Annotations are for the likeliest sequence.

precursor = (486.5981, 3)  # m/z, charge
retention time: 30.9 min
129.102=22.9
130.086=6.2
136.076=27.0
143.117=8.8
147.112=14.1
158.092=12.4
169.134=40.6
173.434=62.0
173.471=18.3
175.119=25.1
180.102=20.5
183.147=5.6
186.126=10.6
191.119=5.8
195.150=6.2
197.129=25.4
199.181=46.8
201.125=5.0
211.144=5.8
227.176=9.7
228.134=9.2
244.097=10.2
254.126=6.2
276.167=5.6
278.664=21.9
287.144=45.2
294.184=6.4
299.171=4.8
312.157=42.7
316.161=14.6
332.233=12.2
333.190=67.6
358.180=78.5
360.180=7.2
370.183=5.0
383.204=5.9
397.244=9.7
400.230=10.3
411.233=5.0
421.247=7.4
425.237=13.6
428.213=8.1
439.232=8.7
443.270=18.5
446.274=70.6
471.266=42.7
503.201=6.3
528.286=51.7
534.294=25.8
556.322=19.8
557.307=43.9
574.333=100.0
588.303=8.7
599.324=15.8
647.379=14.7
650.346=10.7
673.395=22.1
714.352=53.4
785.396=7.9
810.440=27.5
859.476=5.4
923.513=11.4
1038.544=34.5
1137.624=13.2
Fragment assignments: 175.119: y1+ +R; 276.167: y2+ +T; 333.190: y3+ +G; 446.274: y4+ +L; 574.333: y5+ +Q; 673.395: y6+ +V; 287.144: b2+ +[Delta:H(2)C(2)]-IM[Oxidation]; 358.180: b3+ +A; 471.266: b4+ +L; 528.286: b5+ +G; 599.324: b6+ +A; 714.352: b7+ +D; 785.396: b8+ +A; 158.092: y1-NH3+; 316.161: y3-NH3+; 556.322: y5-H2O+; 557.307: y5-NH3+; 278.664: y5-H2O++; 294.184: b3-CH4SO+; 443.270: a4+; 228.134: internal-VQ; 299.171: internal-AVQ
Suggested sequence: [Delta:H(2)C(2)]-IM[Oxidation]ALGADAVQLGTR (confidence 0.90)
Modified residues: an acetaldehyde adduct on the N-terminus and oxidation on M2
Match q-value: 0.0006
From protein: Oxidoreductase, 2-nitropropane dioxygenase family protein (HMPREF0397_0307, D5RAS2)
Position in protein: 229-242
Species: Fusobacterium nucleatum
Residues whose order the peaks leave open: I1-M2

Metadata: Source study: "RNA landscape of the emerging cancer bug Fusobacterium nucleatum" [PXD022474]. Source species: Fusobacterium nucleatum subsp. nucleatum ATCC 23726. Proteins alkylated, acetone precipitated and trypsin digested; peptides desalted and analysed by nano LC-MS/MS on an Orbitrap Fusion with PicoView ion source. Sample details: strain: ATCC 23726. Proteins were proteolysed with trypsin. Spectra from Orbitrap Fusion, fragmentation method HCD.